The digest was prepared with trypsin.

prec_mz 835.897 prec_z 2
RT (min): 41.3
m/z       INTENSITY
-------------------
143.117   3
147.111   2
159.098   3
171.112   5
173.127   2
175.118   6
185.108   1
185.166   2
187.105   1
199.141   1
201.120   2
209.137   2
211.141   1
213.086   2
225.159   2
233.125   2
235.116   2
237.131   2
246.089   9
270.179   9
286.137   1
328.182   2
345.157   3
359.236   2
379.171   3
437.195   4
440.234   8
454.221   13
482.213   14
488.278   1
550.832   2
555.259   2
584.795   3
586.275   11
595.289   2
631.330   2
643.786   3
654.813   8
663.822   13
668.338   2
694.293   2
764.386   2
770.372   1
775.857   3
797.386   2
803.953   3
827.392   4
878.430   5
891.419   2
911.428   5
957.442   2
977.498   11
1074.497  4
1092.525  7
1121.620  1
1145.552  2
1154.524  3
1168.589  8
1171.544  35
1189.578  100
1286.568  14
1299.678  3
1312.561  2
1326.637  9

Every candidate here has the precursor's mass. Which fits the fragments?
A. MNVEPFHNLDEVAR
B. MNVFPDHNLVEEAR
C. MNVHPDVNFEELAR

MNVHPDVNFEELAR (C).

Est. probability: 99%
Fragment assignments:
1189.58	y10
482.21	b4
454.22	a4
663.82	y11++
977.50	y8
246.09	b2
1326.64	y11
654.81	y11-H2O++
1092.53	y9
175.12	y1
878.43	y7
827.39	p-NH3++
345.16	b3
213.09	PD internal
237.13	VH internal
1312.56	b11
595.29	y10++
209.14	VH-CO internal
235.12	HP internal
359.24	y3
764.39	y6
694.29	b6
488.28	y4
770.37	y13++